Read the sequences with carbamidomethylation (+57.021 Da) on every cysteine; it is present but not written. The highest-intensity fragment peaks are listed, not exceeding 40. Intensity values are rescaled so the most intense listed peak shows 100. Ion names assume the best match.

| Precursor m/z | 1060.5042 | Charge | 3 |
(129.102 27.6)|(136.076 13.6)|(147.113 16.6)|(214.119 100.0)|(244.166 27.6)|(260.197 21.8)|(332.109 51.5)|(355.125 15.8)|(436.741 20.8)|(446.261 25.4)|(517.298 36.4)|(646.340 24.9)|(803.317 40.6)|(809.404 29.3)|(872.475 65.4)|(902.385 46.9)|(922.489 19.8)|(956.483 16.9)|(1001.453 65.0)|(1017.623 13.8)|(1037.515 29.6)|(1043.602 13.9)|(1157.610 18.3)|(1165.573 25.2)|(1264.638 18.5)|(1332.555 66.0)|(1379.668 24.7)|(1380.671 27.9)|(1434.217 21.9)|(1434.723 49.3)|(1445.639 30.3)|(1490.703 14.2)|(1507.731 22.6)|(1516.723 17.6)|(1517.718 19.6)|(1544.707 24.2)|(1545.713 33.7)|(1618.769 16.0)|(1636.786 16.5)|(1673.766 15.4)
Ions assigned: y(1) (147.11); y(2) (260.20); y(4) (446.26); y(5) (517.30); y(6) (646.34); y(7) (809.40); y(8) (922.49); y(9) (1037.52); y(10) (1165.57); y(11) (1264.64); y(12) (1379.67); y(13) (1507.73); b(7) (803.32); b(8) (902.39); b(9) (1001.45); b(12) (1332.56); b(13) (1445.64); b(14) (1544.71); y(1)-H2O (129.10); y(13)-NH3 (1490.70); y(14)-NH3 (1618.77); internal SED (332.11); imm. Y (136.08); y(12) 13C (1380.67); b(14) 13C (1545.71)
Top candidate: GTREEDDVVSEDLVQQDVQDLYEAGELK
Assignment confidence: 0.99
Monoisotopic mass: 3178.4790 Da
Precursor mass error: +3.7 ppm
Intensity explained: 63%
Measured neutral mass: 3178.491 Da
Stretches of unproven order: G1-D7, S10-D12, G25-E26

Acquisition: This sample is of Homo sapiens origin. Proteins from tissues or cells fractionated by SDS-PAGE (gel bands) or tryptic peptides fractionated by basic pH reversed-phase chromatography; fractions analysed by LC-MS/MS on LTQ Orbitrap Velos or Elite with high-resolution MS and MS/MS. The sample: clinical group: histologically normal; time: adult; material: natural killer cells; extract: basic reversed-phase peptide fractionation; method: basic reversed-phase fractionation, LTQ Orbitrap Elite; fraction: 16. Tandem mass spectra were obtained by HCD.